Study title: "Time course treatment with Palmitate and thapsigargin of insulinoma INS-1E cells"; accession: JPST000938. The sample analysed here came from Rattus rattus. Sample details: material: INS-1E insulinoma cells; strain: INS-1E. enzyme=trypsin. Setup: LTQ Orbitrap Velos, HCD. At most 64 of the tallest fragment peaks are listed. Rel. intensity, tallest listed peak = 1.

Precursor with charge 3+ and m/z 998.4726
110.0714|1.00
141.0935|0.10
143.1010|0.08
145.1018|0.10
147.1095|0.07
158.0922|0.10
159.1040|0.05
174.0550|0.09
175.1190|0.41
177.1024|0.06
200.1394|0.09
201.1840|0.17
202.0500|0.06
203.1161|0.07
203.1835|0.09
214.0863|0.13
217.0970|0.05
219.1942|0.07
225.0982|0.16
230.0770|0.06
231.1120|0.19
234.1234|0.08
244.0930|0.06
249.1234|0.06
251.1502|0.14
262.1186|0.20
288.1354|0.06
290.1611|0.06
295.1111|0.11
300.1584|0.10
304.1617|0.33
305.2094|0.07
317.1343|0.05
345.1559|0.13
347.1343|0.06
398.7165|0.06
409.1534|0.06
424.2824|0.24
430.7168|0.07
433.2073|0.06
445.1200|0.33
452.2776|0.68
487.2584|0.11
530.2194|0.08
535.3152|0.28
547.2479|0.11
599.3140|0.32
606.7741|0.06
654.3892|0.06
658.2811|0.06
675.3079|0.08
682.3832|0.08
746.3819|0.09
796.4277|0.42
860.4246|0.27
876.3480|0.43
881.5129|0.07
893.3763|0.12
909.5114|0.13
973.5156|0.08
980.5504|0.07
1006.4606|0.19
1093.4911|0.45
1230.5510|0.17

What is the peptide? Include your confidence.
[iTRAQ8plex]-FM[Oxidation]FNIADGGFTELHSLW[Dioxidation]QNEER 90%

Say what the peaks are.
110.0714 imm H
158.0922 y1-NH3
175.1190 y1
225.0982 int(HS)
230.0770 int(DGG)
231.1120 int(FT-H2O)
234.1234 int(FN-CO)
244.0930 int(NE)
249.1234 int(FT)
251.1502 int(LH)
262.1186 int(FN)
295.1111 int(M[Oxidation]F)
300.1584 int(IAD)
304.1617 y2
305.2094 intact tag
347.1343 int(W[Dioxidation]Q)
409.1534 int(M[Oxidation]FN)
424.2824 a1
433.2073 y3
452.2776 b1
530.2194 y4-NH3
535.3152 b2-CH4SO
547.2479 y4
599.3140 b2
606.7741 y9-H2O^2
658.2811 y5-NH3
675.3079 y5
682.3832 b3-CH4SO
746.3819 b3
796.4277 b4-CH4SO
860.4246 b4
876.3480 y6-NH3
893.3763 y6
909.5114 b5-CH4SO
973.5156 b5
980.5504 b6-CH4SO
1006.4606 y7
1093.4911 y8
1230.5510 y9

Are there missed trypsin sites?
None were missed.

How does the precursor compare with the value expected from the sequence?
Theoretical m/z = 998.4729, thus error = -0.3 ppm.

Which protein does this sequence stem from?
Chromodomain-helicase-DNA-binding protein 4 (Chd4, E9PU01, Rattus norvegicus), residues 1712 to 1733.

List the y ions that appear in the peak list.
y1, y2, y3, y4, y5, y6, y7, y8 and y9.